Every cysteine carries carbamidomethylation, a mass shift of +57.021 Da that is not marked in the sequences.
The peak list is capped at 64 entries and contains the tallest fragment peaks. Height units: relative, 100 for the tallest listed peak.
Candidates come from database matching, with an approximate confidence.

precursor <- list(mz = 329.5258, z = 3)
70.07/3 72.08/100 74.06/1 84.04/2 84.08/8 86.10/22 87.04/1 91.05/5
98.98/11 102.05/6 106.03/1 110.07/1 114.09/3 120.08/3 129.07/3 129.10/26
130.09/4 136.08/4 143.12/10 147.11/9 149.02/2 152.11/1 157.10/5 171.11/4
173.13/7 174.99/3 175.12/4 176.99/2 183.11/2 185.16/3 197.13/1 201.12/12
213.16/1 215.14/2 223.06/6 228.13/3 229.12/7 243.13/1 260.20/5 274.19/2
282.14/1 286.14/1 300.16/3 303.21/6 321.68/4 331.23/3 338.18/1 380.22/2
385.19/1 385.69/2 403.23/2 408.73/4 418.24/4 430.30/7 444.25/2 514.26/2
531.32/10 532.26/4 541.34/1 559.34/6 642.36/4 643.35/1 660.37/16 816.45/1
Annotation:
* 147.11 = y(1)
* 74.06 = y(1)^2
* 303.21 = y(2)
* 152.11 = y(2)^2
* 418.24 = y(3)
* 531.32 = y(4)
* 660.37 = y(5)
* 380.22 = y(6)^2
* 816.45 = y(7)
* 408.73 = y(7)^2
* 444.25 = y(8)^2
* 171.11 = b(2)
* 228.13 = b(3)
* 129.10 = y(1)-H2O
* 130.09 = y(1)-NH3
* 642.36 = y(5)-H2O
* 321.68 = y(5)-H2O^2
* 143.12 = a(2)
* 129.07 = int AG
* 157.10 = int GV
* 201.12 = int VE-CO
* 215.14 = int EL-CO
* 229.12 = int VE
* 243.13 = int EL
* 286.14 = int GVE
* 514.26 = int ELDR
* 72.08 = imm(V)
* 84.04 = imm(E-H2O)
* 84.08 = imm(K-NH3)
* 86.10 = imm(L/I)
* 102.05 = imm(E)
Likeliest peptide: VAGVELDRK
Chance of being right: 0.99
Mods: none | Formula: C42H75N13O14 | Calculated monoisotopic mass: 985.5556 Da | Error: -0.1 ppm | Source protein: Large ribosomal subunit protein bL20 (rplT, A0A0L0Q7E5) | Protein's organism: Helicobacter pylori

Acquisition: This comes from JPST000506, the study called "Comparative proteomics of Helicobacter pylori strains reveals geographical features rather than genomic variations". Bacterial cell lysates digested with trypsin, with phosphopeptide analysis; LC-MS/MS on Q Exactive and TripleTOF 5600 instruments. The sample: organism: Helicobacter pylori. Proteolysis was carried out with trypsin.